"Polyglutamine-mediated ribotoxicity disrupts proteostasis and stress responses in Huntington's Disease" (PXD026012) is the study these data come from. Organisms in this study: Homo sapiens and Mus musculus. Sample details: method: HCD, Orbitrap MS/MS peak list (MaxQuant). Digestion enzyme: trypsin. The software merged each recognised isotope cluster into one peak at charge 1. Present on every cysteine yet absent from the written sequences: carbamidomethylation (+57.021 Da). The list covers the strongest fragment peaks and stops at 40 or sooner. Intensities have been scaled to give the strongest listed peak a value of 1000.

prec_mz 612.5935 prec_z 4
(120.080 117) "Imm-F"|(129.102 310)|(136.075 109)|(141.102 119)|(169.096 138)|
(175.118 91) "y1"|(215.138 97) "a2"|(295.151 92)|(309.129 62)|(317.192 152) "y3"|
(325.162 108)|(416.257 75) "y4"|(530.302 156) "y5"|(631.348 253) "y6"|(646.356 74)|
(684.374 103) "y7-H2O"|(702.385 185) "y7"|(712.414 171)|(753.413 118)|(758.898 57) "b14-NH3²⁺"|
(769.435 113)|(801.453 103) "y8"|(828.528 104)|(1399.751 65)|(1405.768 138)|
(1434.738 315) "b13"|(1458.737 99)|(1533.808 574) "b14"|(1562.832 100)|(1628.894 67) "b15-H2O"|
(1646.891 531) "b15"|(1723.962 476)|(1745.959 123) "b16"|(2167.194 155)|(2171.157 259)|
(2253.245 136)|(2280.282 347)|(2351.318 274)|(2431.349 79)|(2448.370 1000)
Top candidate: EITLKGFRNGNFGVLVATNVAAR, 0.90
Precursor error: +0.2 ppm
Explained intensity: 39%
Protein match: Nucleolar RNA helicase 2 (Ddx21, Q9JIK5)
Taxon: Mus musculus
Neutral mass: 2446.345 Da
Residues the ladder does not order: E1-G13